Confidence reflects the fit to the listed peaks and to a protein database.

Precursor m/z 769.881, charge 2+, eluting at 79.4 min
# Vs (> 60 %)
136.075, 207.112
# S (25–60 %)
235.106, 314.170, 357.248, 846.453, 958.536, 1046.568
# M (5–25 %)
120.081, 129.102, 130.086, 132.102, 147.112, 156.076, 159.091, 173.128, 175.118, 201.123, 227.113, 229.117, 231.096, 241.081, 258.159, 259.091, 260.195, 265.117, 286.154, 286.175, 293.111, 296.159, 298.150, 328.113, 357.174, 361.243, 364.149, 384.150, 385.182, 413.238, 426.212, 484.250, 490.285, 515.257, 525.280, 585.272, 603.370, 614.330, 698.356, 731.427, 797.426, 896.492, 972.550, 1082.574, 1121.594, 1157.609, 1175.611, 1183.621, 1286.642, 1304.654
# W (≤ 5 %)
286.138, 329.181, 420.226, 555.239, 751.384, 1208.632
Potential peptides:
* AYEESLDQLETLK (very strong)
Monoisotopic mass: 1537.7512 Da; Intensity explained: 56%; Bond coverage: 10 of 12; Stretches of unproven order: A1-Y2, S5-L6
Identified fragments: y1-H2O 129.102, y1-NH3 130.086, Y immonium 136.075, y1 147.112, internal SL-CO 173.128, internal SL 201.123, a2 207.112, internal LD 229.117, internal ET 231.096, b2 235.106, internal EE-H2O 241.081, internal EE 259.091, y2 260.195, internal YE-CO 265.117, internal YE 293.111, internal LDQ 357.174, y3 361.243, b3 364.149, y4 490.285, y5 603.370, y6 731.427, y7 846.453, y9 1046.568, y10-H2O 1157.609, y10 1175.611, y11-H2O 1286.642, y11 1304.654

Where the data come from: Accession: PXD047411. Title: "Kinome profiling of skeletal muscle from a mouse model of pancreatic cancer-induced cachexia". Biological source: Mus musculus. The sample: strain: C57BL/6J; material: quadriceps muscle; extract: multiplexed kinase inhibitor bead enrichment. Protein digestion was performed with trypsin. The instrument was Q Exactive HF, and the fragmentation method was HCD.